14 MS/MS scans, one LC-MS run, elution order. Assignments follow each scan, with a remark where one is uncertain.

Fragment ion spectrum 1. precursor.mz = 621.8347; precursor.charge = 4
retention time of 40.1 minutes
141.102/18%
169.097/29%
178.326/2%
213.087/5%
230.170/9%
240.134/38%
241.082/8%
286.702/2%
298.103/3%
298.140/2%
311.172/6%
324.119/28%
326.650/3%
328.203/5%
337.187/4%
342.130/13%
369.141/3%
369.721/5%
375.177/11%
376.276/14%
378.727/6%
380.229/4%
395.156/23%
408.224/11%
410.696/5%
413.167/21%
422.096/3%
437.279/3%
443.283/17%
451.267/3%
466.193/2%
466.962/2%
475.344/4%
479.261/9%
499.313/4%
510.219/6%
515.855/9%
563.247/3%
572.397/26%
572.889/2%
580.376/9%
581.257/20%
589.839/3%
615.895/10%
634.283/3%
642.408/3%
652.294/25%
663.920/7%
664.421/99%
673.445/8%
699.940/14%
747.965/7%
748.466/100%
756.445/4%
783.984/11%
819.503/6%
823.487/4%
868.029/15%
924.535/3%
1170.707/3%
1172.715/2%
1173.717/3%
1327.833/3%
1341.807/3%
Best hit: [+42.0106]-S[+79.9663]ETAPAAPAAPAPAEK[+229.1629]TPVK[+229.1629] [85%] / [+42.0106]-SET[+79.9663]APAAPAAPAPAEK[+229.1629]TPVK[+229.1629] [10%]
Same sequence; the site is what is uncertain.
Fragment annotation under the best match: 748.466 is y10++, 664.421 is y8++, 240.134 is int APA, 169.097 is int AP, 572.397 is y3, 652.294 is b7-H3PO4, 413.167 is b4-H3PO4, 581.257 is b6-H3PO4, 141.102 is int AP-CO, 443.283 is y8+++, 868.029 is y13++, 699.940 is y9++, 376.276 is y1, 342.130 is b3-H3PO4, 408.224 is int PAAPA, 783.984 is y11++, 615.895 is y7++, 515.855 is y5++, 230.170 is tag ion, 580.376 is y6++, 479.261 is int PAAPAA, 241.082 is b2-H3PO4, 673.445 is y4, 819.503 is y12++, 510.219 is b5-H3PO4, 311.172 is int APAA, 337.187 is int PAAP, 499.313 is y10+++, 756.445 is int PAEK[+229.1629]T, 475.344 is y2, 823.487 is int PAPAEK[+229.1629], 422.096 is b3-H2O, 1327.833 is y8, 466.962 is y9+++, 298.140 is int PAE, 286.702 is y3++

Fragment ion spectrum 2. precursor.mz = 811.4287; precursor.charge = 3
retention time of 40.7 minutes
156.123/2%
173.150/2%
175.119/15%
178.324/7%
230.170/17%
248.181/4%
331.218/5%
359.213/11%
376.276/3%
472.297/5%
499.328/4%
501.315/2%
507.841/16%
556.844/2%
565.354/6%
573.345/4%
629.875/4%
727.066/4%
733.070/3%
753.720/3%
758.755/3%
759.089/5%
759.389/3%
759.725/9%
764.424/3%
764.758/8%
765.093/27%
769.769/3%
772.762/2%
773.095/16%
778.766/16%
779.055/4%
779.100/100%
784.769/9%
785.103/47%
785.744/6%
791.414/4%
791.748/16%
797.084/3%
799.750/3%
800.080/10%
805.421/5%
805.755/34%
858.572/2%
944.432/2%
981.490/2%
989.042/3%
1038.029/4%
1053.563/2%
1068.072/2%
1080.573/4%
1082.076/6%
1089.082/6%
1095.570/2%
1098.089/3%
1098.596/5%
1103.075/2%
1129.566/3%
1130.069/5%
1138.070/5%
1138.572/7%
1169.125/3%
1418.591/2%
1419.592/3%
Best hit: [+229.1629]-ELTY[+79.9663]QTEEDRK[+229.1629]NVLR [95%]
Fragment annotation: 805.755 is precursor-NH3+++, 230.170 is tag ion, 507.841 is y6++, 778.766 is precursor-H3PO4+++, 175.119 is y1, 359.213 is b1, 565.354 is y7++, 805.421 is precursor-H2O+++, 472.297 is b2, 331.218 is a1, 573.345 is b3, 499.328 is y6-NH3++, 629.875 is y8++, 1419.592 is b9 isotope, 501.315 is y4, 1418.591 is b9, 944.432 is b5, 858.572 is y5, 556.844 is y7-NH3++

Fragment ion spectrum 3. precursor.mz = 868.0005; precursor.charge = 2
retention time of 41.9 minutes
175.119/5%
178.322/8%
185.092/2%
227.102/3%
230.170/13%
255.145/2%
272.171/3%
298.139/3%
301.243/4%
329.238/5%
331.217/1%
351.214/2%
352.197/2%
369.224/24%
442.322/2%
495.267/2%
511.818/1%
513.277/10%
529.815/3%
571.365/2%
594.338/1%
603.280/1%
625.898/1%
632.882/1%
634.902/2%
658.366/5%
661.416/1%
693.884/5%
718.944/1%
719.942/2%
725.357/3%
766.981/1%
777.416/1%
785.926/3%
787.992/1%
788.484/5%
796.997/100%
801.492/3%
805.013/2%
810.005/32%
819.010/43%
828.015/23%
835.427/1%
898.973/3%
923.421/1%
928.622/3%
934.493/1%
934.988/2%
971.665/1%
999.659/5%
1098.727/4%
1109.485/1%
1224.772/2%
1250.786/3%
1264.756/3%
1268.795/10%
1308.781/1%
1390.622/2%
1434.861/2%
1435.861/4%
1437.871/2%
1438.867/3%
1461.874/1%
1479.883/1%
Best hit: [+229.1629]-VIEK[+229.1629]AVTS[+79.9663]PPR [90%] / [+229.1629]-VIEK[+229.1629]AVT[+79.9663]SPPR [5%]
Same sequence; the site is what is uncertain.
Fragment annotation under the best match: 819.010 is precursor-H3PO4++, 369.224 is y3, 230.170 is tag ion, 1268.795 is b8-H3PO4, 175.119 is y1, 329.238 is b1, 999.659 is b5, 1098.727 is b6, 301.243 is a1, 928.622 is b4, 272.171 is y2, 442.322 is b2, 571.365 is b3, 352.197 is y3-NH3, 351.214 is y3-H2O, 255.145 is y2-NH3, 634.902 is b8-H3PO4++, 1308.781 is y10-H3PO4, 971.665 is a5

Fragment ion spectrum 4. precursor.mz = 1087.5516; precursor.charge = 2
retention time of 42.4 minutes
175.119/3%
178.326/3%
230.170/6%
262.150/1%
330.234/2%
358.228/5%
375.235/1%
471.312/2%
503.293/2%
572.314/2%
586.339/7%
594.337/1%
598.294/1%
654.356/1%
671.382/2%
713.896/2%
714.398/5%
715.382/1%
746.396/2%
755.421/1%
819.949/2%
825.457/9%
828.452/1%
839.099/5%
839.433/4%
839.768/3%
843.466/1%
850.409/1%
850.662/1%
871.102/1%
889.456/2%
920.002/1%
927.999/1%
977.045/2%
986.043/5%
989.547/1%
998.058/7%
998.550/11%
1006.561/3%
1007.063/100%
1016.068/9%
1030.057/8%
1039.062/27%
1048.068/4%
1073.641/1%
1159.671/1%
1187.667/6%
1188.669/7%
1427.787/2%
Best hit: [+229.1629]-QLDEK[+229.1629]DAM[+15.9949]VS[+79.9663]QLSR [90%]
Fragment annotation: 586.339 is b3, 1188.669 is b6 isotope, 230.170 is tag ion, 1187.667 is b6, 358.228 is b1, 175.119 is y1, 889.456 is y8-H3PO4, 503.293 is y4, 671.382 is y6-H3PO4, 471.312 is b2, 330.234 is a1, 572.314 is y5-H3PO4, 262.150 is y2, 715.382 is b4, 1159.671 is a6, 375.235 is y3

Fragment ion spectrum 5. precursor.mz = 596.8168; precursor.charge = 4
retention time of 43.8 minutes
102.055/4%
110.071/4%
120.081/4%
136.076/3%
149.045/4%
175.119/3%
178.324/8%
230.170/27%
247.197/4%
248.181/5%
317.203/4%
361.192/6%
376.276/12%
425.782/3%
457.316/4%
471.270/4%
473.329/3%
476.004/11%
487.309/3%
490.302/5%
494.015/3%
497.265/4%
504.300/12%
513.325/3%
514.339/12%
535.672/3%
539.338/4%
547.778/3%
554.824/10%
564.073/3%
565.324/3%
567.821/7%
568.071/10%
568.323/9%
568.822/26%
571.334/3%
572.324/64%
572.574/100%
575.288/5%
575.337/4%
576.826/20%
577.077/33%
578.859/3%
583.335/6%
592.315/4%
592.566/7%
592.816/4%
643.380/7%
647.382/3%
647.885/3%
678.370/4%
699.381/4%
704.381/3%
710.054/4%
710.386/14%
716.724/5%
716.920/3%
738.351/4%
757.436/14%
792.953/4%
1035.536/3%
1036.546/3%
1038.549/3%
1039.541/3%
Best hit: [+229.1629]-ESEYVRFS[+79.9663]K[+229.1629]TENK[+229.1629] [70%] / [+229.1629]-ESEYVRFSK[+229.1629]T[+79.9663]ENK[+229.1629] [20%]
Same sequence; the site is what is uncertain.
Fragment annotation under the best match: 572.574 is precursor-H3PO4++++ isotope, 572.324 is precursor-H3PO4++++, 230.170 is tag ion, 376.276 is y1, 592.566 is precursor-NH3++++, 575.288 is b3, 120.081 is Imm-F, 592.816 is precursor-NH3++++ isotope, 592.315 is precursor-H2O++++, 738.351 is b4, 497.265 is b6++, 102.055 is Imm-E, 539.338 is y5++, 647.885 is y7-H3PO4++ isotope, 647.382 is y7-H3PO4++, 136.076 is Imm-Y

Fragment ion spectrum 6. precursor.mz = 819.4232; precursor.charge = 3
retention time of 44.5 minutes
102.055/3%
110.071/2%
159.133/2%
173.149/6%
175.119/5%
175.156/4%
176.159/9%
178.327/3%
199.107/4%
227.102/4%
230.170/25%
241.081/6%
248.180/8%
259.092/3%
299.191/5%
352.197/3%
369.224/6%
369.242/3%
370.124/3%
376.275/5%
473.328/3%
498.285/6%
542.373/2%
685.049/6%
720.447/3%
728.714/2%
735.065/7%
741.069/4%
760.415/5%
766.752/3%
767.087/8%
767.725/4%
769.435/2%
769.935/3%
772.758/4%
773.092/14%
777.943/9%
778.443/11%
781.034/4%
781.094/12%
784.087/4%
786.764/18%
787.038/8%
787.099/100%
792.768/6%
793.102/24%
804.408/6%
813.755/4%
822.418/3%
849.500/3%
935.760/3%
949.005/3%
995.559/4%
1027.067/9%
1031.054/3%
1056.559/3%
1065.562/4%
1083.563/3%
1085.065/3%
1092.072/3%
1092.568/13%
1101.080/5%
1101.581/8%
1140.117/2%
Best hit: [+229.1629]-S[+79.9663]FAATDSK[+229.1629]DEELRVPPR [85%]
Fragment annotation: 230.170 is tag ion, 786.764 is precursor-H3PO4+++, 778.443 is y11++ isotope, 777.943 is y11++, 369.224 is y3, 498.285 is y8++, 804.408 is b6-H3PO4, 175.119 is y1, 813.755 is precursor-NH3+++, 995.559 is y8, 102.055 is Imm-E, 720.447 is y6-NH3, 769.935 is y11-NH3++ isotope, 369.242 is y6++, 352.197 is y3-NH3, 849.500 is y7-NH3, 769.435 is y11-NH3++

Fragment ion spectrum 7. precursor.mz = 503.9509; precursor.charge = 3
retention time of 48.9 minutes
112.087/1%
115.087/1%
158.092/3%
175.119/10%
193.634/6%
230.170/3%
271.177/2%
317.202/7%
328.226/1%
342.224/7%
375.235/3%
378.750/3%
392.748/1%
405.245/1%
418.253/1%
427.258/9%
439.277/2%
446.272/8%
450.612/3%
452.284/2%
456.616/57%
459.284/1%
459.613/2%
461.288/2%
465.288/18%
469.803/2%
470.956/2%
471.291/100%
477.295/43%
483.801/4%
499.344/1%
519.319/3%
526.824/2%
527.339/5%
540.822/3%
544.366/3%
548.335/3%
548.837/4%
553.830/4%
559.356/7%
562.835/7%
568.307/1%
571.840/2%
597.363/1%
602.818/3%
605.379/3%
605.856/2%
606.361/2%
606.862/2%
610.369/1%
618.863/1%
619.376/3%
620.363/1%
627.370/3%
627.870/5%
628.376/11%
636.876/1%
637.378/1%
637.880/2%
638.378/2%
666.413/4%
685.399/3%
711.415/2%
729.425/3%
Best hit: [+229.1629]-SPLRTS[+79.9663]LASLR [95%]
Fragment annotation: 471.291 is precursor-H3PO4+++, 628.376 is y6-H3PO4, 175.119 is y1, 427.258 is b6-H3PO4++, 446.272 is y4, 559.356 is y5, 342.224 is b4++, 562.835 is b9-H3PO4++, 317.202 is b1, 527.339 is b3, 483.801 is b7-H3PO4++, 548.837 is y10-H3PO4++ isotope, 666.413 is b4-NH3, 375.235 is y3, 619.376 is b10-H3PO4++, 158.092 is y1-NH3, 519.319 is b8-H3PO4++, 548.335 is y10-H3PO4++, 602.818 is b9-H2O++, 729.425 is y7-H3PO4, 230.170 is tag ion, 271.177 is y2-NH3, 112.087 is Imm-R-NH3, 499.344 is a3, 392.748 is b5++, 568.307 is b8++

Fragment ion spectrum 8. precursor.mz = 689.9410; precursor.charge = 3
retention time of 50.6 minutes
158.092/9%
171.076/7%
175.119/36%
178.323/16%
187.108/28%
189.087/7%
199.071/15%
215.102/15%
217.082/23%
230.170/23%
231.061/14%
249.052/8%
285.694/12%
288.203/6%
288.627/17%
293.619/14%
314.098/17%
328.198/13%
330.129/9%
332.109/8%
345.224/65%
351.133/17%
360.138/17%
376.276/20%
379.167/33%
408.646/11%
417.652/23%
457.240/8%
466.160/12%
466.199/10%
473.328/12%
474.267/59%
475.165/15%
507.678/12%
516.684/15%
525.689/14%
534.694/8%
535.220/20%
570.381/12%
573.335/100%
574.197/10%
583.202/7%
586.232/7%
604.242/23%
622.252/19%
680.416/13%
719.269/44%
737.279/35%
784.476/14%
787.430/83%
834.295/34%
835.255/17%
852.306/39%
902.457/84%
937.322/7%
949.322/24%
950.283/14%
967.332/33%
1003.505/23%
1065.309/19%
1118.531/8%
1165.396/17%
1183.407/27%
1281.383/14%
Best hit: [+229.1629]-C[+45.9877]SS[+79.9663]SDDDTDVDVEGLR [80%] / [+229.1629]-C[+45.9877]SSS[+79.9663]DDDTDVDVEGLR [15%]
Same sequence; the site is what is uncertain.
Fragment annotation under the best match: 573.335 is y5, 902.457 is y8, 787.430 is y7, 345.224 is y3, 474.267 is y4, 852.306 is b6-H3PO4, 175.119 is y1, 737.279 is b5-H3PO4, 379.167 is b1, 967.332 is b7-H3PO4, 187.108 is int DV-CO, 1183.407 is b9-H3PO4, 217.082 is int DT, 230.170 is tag ion, 1003.505 is y9, 535.220 is b3-H3PO4, 1065.309 is b7, 622.252 is b4-H3PO4, 835.255 is b5, 314.098 is int DDT-H2O, 199.071 is int DT-H2O, 215.102 is int DV, 231.061 is int DD, 950.283 is b6, 1281.383 is b9, 328.198 is y3-NH3, 466.199 is b2, 158.092 is y1-NH3, 330.129 is int DVD, 1118.531 is y10, 457.240 is y4-NH3, 332.109 is int DDT, 189.087 is int DT-CO, 288.203 is y2

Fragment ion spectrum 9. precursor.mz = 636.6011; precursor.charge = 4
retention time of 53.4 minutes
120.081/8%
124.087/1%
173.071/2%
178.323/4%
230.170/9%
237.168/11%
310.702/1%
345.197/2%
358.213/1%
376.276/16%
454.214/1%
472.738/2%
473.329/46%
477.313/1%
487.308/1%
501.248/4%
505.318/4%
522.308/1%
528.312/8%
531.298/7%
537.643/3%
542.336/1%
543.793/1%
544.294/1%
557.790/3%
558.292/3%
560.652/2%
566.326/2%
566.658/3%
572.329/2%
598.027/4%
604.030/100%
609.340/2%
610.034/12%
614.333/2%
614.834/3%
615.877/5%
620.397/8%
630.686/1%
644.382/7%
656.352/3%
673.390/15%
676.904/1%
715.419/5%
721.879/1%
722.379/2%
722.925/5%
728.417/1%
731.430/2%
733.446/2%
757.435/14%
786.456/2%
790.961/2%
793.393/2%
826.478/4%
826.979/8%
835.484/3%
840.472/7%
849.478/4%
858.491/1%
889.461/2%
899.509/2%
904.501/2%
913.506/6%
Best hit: [+229.1629]-ATEIAASK[+229.1629]DVS[+79.9663]PSQFPK[+229.1629] [99%]
Fragment annotation: 473.329 is y2, 376.276 is y1, 673.390 is b9++, 757.435 is b11-H3PO4++, 237.168 is y2++, 230.170 is tag ion, 120.081 is Imm-F, 620.397 is y3, 531.298 is b3, 644.382 is b4, 913.506 is b14-H3PO4++, 715.419 is b5, 615.877 is b8++, 722.925 is b10++, 849.478 is b13-H3PO4++, 835.484 is y5, 786.456 is b6, 889.461 is b13-H2O++, 731.430 is y4-NH3, 310.702 is y3++

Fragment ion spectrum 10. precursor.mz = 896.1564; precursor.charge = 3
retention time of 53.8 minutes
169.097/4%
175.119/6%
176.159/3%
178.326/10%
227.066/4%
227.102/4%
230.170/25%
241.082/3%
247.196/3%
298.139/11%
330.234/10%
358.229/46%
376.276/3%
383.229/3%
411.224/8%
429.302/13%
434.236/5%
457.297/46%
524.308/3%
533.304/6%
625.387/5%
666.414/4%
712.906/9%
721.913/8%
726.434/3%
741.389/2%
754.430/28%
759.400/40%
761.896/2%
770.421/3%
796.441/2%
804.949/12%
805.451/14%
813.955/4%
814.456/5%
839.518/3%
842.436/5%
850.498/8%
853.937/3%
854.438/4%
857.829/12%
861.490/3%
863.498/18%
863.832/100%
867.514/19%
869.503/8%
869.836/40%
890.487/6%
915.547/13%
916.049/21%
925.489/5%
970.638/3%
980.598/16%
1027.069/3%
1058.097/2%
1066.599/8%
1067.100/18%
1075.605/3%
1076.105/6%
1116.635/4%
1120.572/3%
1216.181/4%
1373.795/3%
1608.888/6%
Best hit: [+229.1629]-QVPAEILPSPQK[+229.1629]T[+79.9663]PEVTASR [98%]
Fragment annotation: 358.229 is b1, 457.297 is b2, 759.400 is y7, 754.430 is b5, 230.170 is tag ion, 916.049 is b13-H3PO4++ isotope, 867.514 is b6, 1067.100 is y18-H3PO4++ isotope, 863.498 is precursor-H3PO4+++, 980.598 is b7, 805.451 is y13-H3PO4++ isotope, 429.302 is a2, 915.547 is b13-H3PO4++, 804.949 is y13-H3PO4++, 298.139 is int PAE, 330.234 is a1, 712.906 is y11-H3PO4++, 1066.599 is y18-H3PO4++, 411.224 is int PAEI, 175.119 is y1, 890.487 is precursor-NH3+++, 533.304 is y5, 1608.888 is y13-H3PO4, 625.387 is b4, 434.236 is y4, 842.436 is y8-H3PO4, 227.102 is int PE, 854.438 is y13++ isotope, 169.097 is int PA, 861.490 is y14-H3PO4++, 524.308 is int PAEIL, 726.434 is a5, 839.518 is a6, 853.937 is y13++, 761.896 is y11++, 741.389 is y7-H2O

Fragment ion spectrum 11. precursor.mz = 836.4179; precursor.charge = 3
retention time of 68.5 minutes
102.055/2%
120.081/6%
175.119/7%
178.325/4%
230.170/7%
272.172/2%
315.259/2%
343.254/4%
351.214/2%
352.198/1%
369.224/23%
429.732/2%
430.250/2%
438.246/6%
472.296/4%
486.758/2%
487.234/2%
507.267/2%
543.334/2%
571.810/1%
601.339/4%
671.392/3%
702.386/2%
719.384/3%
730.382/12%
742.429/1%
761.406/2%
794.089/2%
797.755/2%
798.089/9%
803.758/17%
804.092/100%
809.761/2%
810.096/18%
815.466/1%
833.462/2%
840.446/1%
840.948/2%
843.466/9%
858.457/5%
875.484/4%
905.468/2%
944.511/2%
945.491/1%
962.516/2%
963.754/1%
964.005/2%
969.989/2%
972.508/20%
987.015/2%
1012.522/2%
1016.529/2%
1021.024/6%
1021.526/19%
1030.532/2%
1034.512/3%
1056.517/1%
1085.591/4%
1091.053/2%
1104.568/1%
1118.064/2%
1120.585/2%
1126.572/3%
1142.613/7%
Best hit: [+229.1629]-LEEELELGFSASPPSRS[+79.9663]PPR [90%] / [+229.1629]-LEEELELGFSASPPS[+79.9663]RSPPR [5%]
Same sequence; the site is what is uncertain.
Fragment annotation under the best match: 369.224 is y3, 972.508 is b6, 803.758 is precursor-H3PO4+++, 730.382 is b4, 843.466 is b5, 230.170 is tag ion, 175.119 is y1, 1142.613 is b8, 438.246 is y4-H3PO4, 120.081 is Imm-F, 1021.024 is b17-H3PO4++, 875.484 is y8-H3PO4, 1085.591 is b7, 601.339 is b3, 472.296 is b2, 343.254 is b1, 719.384 is y14-H3PO4++, 487.234 is y8++, 351.214 is y3-H2O, 944.511 is a6, 702.386 is a4, 840.948 is y16-H3PO4++ isotope, 1120.585 is y11-H3PO4, 102.055 is Imm-E, 315.259 is a1, 962.516 is y9-H3PO4, 272.172 is y2, 815.466 is a5, 840.446 is y16-H3PO4++, 352.198 is y3-NH3

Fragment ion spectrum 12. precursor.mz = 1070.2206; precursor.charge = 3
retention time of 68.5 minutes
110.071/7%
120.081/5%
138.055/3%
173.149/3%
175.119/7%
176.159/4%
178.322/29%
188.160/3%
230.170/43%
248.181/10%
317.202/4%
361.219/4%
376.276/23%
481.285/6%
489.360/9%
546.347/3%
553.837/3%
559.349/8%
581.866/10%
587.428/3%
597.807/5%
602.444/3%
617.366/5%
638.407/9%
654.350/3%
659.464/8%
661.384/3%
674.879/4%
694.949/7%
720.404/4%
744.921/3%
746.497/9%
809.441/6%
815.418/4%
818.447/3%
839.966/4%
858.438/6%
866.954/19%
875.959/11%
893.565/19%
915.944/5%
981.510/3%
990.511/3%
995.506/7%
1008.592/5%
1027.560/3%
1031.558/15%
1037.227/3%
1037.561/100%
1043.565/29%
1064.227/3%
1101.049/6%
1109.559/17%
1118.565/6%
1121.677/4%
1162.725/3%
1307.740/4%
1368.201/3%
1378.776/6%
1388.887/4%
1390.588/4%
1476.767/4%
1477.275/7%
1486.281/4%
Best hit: [+229.1629]-SAFK[+229.1629]RS[+79.9663]GEGQEDAGELDFSGLLK[+229.1629] [90%] / [+229.1629]-S[+79.9663]AFK[+229.1629]RSGEGQEDAGELDFSGLLK[+229.1629] [5%]
Same sequence; the site is what is uncertain.
Fragment annotation under the best match: 1037.561 is precursor-H3PO4+++, 230.170 is tag ion, 376.276 is y1, 866.954 is b12-H3PO4++, 893.565 is y6, 1109.559 is b17-H3PO4++, 875.959 is y14++, 746.497 is y5, 489.360 is y2, 559.349 is b6-H3PO4++, 659.464 is y4, 995.506 is b15-H3PO4++, 809.441 is b11-H3PO4++, 1378.776 is y11, 120.081 is Imm-F, 1008.592 is y7, 915.944 is b12++, 1121.677 is y8, 1476.767 is y12-NH3, 1307.740 is y10, 317.202 is b1, 744.921 is b10-H3PO4++, 1064.227 is precursor-H2O+++, 602.444 is y3, 1368.201 is b22-H3PO4++

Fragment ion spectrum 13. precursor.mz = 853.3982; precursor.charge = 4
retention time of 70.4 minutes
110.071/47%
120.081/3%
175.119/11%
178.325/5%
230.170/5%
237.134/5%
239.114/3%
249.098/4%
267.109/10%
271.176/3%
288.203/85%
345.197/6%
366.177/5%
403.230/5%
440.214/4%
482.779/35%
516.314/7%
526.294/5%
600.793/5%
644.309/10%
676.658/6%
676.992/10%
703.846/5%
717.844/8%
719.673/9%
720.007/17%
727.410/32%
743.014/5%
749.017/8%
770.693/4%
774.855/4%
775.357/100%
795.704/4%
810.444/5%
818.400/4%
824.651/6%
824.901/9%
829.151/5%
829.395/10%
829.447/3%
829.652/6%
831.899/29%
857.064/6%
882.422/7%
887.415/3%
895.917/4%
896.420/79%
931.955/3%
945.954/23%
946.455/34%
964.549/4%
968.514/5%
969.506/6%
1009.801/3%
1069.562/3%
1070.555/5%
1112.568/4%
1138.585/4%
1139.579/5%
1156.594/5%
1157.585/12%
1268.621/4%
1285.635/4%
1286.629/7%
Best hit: [+229.1629]-DK[+229.1629]FDSC[+45.9877]SFDLEVHESTGTT[+79.9663]PNIDIR [90%]
Fragment annotation: 775.357 is b9++, 288.203 is y2, 896.420 is b11++, 110.071 is Imm-H, 482.779 is b4++, 946.455 is b12++ isotope, 727.410 is y6, 831.899 is b10++, 945.954 is b12++, 720.007 is b14+++ isotope, 175.119 is y1, 644.309 is b7++, 676.992 is b13+++ isotope, 267.109 is int HE, 719.673 is b14+++, 717.844 is b8++, 516.314 is y4, 345.197 is b1, 676.658 is b13+++, 600.793 is b6++, 237.134 is int VH, 810.444 is y7-H3PO4, 230.170 is tag ion, 526.294 is b5++, 1156.594 is y11-H3PO4, 968.514 is y9-H3PO4, 366.177 is int EVH, 403.230 is y3, 440.214 is int PNID, 249.098 is int HE-H2O, 964.549 is b4, 1285.635 is y12-H3PO4, 239.114 is int HE-CO, 271.176 is y2-NH3, 887.415 is b11-H2O++, 120.081 is Imm-F, 1069.562 is y10-H3PO4

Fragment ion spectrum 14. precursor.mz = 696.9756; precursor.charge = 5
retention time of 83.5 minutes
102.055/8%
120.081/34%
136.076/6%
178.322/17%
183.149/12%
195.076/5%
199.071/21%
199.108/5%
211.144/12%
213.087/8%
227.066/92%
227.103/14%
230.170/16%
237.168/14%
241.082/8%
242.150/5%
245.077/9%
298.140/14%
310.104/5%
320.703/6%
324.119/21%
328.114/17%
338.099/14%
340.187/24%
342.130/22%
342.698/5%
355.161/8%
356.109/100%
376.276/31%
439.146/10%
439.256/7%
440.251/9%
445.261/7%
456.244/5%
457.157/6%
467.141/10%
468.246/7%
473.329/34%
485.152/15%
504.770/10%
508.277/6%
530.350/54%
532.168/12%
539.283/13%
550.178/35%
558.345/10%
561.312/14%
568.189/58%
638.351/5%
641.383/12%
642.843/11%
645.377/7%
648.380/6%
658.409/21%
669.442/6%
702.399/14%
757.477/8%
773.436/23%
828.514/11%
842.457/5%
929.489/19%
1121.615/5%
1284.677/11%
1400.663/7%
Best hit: [+229.1629]-GSALSGASS[+79.9663]PLYPLEVSFLPEAGLAVQGPK[+229.1629] [50%] / [+229.1629]-GSALSGAS[+79.9663]SPLYPLEVSFLPEAGLAVQGPK[+229.1629] [20%] / [+229.1629]-GSALSGASSPLY[+79.9663]PLEVSFLPEAGLAVQGPK[+229.1629] [15%]
Same sequence; the site is what is uncertain.
Fragment annotation under the best match: 530.350 is y3, 120.081 is Imm-F, 473.329 is y2, 376.276 is y1, 340.187 is int PLE, 773.436 is b7, 658.409 is y4, 929.489 is b9-H3PO4, 230.170 is tag ion, 298.140 is int PEA, 702.399 is b6, 237.168 is y2++, 539.283 is int PEAGLA, 641.383 is y4-NH3, 828.514 is y6, 558.345 is b4, 102.055 is Imm-E, 757.477 is y5, 355.161 is int PEAG, 445.261 is b3, 1400.663 is b12, 468.246 is int PEAGL, 439.256 is int PLEV, 645.377 is b5, 648.380 is y11++, 136.076 is Imm-Y, 842.457 is b8-H2O, 242.150 is int AGL

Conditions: The sample comes from Mus musculus. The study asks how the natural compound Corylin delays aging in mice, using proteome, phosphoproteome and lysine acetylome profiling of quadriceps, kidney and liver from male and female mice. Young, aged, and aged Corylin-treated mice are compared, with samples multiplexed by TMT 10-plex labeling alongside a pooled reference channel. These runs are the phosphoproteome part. The sample: strain: C57BL/6J; material: quadriceps muscle; extract: TiO2 phosphopeptide enrichment (acetyl-lysine flow-through); sex: male; mixed groups: young, aged, aged + Corylin, pooled reference. The proteins had been digested by trypsin. Instrument: Orbitrap Fusion Lumos.